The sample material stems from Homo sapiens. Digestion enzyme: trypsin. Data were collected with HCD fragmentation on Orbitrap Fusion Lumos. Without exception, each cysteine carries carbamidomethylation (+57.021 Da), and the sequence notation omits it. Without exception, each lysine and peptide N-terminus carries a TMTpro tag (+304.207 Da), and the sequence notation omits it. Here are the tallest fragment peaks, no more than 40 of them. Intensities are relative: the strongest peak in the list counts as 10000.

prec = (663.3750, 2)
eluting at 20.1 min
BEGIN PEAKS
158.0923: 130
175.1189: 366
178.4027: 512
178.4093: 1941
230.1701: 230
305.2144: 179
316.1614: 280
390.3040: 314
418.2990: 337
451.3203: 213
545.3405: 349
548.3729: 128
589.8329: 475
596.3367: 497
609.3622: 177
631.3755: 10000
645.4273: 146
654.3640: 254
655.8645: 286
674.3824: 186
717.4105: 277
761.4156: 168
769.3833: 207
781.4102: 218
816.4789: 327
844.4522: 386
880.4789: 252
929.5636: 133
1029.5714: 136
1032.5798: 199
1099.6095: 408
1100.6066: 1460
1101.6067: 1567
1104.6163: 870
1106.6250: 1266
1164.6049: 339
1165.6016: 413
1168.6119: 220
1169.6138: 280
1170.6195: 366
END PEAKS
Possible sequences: {"LM(+15.99)SEVLTGR": "probable"}
Modified residues: oxidation on M2
Elemental formula: C50[13C]7H101N13[15N]2O18S
Monoisotopic mass: 1324.7345 Da
Precursor mass error: +0.7 ppm
Intensity explained: 53%
Bonds covered: 6 of 8
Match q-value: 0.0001
Source protein: Trichoplein keratin filament-binding protein (TCHP, Q9BT92)
Position in protein: 375-383
Taxon: Homo sapiens
Measured neutral mass: 1324.735 Da
Order taken from the database: L6-G8
Annotated peaks:
631.3755 → precursor-CH4SO²⁺
844.4522 → y8-CH4SO
175.1189 → y1
545.3405 → y5
418.2990 → b1
816.4789 → b5-CH4SO
390.3040 → a1
316.1614 → y3-NH3
717.4105 → b4-CH4SO
654.3640 → precursor-H2O²⁺
880.4789 → b5
781.4102 → b4
674.3824 → y6
305.2144 → cleaved tag
761.4156 → y7
929.5636 → b6-CH4SO
158.0923 → y1-NH3